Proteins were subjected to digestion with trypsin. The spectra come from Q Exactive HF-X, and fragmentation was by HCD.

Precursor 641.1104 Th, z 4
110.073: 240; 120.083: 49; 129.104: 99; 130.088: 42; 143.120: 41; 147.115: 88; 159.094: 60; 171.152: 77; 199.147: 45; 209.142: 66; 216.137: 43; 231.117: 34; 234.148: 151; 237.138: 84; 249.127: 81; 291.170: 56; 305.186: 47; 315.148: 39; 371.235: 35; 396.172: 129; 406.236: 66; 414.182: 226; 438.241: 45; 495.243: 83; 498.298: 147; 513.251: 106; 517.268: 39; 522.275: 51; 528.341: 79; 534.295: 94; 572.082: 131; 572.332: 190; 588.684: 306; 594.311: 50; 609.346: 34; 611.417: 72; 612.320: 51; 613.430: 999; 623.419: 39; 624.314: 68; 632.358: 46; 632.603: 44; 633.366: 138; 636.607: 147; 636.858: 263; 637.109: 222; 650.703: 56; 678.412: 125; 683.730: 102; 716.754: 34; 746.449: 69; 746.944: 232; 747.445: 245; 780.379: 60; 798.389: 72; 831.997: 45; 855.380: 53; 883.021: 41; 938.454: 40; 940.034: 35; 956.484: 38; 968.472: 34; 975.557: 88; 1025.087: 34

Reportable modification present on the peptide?
No, none.

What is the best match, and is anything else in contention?
EFHVVADTGIHARPATLLVQTASK
Assignment confidence: 0.99
Alternative assignments: -

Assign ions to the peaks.
588.68 = y17+++, 636.86 = parent-NH3++++, 747.45 = y14++ isotope, 110.07 = H immonium, 746.94 = y14++, 414.18 = b3, 637.11 = parent-NH3++++ isotope, 572.33 = y22++++ isotope, 234.15 = y2, 636.61 = parent-H2O++++, 498.30 = y14+++, 633.37 = y6, 572.08 = y22++++, 396.17 = b3-H2O, 678.41 = y13++, 513.25 = b4, 683.73 = y20+++, 129.10 = y1-H2O, 534.30 = y5, 147.12 = y1, 975.56 = y19++, 237.14 = int(HV), 495.24 = b4-H2O, 249.13 = a2, 171.15 = int(VV-CO), 798.39 = b7, 746.45 = y7, 209.14 = int(HV-CO), 406.24 = y4, 780.38 = b7-H2O, 650.70 = y19+++, 612.32 = b5, 594.31 = b5-H2O, 120.08 = F immonium, 305.19 = y3, 832.00 = y16++, 199.15 = int(VV), 216.14 = y2-H2O, 130.09 = y1-NH3, 938.45 = b9-H2O, 517.27 = y5-NH3, 940.03 = y18++, 716.75 = y21+++, 1025.09 = y20++